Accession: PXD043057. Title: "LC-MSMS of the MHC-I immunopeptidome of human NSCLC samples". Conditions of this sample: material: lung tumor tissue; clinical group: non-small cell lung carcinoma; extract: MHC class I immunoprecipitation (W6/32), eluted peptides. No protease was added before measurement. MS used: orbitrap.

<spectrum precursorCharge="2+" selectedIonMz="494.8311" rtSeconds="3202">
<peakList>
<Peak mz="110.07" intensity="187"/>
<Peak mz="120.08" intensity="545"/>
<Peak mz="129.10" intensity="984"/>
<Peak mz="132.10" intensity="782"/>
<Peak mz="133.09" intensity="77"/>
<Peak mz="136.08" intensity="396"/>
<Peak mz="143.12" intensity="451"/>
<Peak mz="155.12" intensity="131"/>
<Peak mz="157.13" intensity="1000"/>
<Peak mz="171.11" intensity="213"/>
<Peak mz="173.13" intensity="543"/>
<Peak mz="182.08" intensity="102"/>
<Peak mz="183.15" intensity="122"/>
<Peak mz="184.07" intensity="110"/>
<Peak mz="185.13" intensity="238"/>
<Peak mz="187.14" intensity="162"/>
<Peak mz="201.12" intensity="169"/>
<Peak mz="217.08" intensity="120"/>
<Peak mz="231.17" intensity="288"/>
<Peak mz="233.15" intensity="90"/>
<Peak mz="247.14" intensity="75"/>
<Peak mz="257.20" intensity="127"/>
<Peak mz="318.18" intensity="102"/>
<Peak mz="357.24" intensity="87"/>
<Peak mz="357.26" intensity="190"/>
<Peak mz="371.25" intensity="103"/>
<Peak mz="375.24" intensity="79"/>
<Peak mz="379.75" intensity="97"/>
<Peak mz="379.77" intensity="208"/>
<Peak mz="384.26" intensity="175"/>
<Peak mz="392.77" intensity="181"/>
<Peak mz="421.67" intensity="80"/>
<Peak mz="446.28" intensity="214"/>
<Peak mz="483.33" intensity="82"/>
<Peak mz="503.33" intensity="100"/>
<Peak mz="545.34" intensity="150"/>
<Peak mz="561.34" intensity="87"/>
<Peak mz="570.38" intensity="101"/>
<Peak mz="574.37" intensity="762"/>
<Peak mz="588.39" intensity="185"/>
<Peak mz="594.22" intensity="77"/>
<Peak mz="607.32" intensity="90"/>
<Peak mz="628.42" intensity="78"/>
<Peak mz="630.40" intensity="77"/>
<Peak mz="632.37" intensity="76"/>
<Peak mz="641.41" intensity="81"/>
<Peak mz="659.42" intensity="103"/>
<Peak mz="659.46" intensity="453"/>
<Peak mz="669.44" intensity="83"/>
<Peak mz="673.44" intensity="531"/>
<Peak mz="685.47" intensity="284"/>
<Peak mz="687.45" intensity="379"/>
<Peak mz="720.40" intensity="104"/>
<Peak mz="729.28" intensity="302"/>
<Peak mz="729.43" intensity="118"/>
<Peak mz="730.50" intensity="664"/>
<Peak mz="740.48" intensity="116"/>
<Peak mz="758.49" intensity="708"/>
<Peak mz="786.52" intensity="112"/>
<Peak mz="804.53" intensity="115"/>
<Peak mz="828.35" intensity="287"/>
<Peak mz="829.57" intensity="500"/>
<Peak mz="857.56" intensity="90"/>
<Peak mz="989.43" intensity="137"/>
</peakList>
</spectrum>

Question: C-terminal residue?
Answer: Leucine or isoleucine, symbol L/I.

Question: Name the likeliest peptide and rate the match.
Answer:
1. ALKKFVAVL: confident

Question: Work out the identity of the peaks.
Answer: 120.08 [immonium F], 132.10 [y1], 157.13 [a2], 185.13 [b2], 231.17 [y2], 318.18 [internal-FVA], 375.24 [internal-KFV], 379.75 [b7²⁺], 446.28 [internal-KFVA], 503.33 [internal-KKFV], 570.38 [b5-H2O], 588.39 [b5], 659.46 [a6], 669.44 [b6-H2O], 687.45 [b6], 730.50 [a7], 740.48 [b7-H2O], 758.49 [b7], 804.53 [y7], 829.57 [a8], 857.56 [b8]

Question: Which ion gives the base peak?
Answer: mz=157.13; ion=a2; description=the first 2 residues (AL), charge 1+, minus CO

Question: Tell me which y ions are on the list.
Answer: y1, y2 and y7.

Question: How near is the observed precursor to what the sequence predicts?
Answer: With a calculated m/z of 494.8313, the error comes to -0.4 ppm.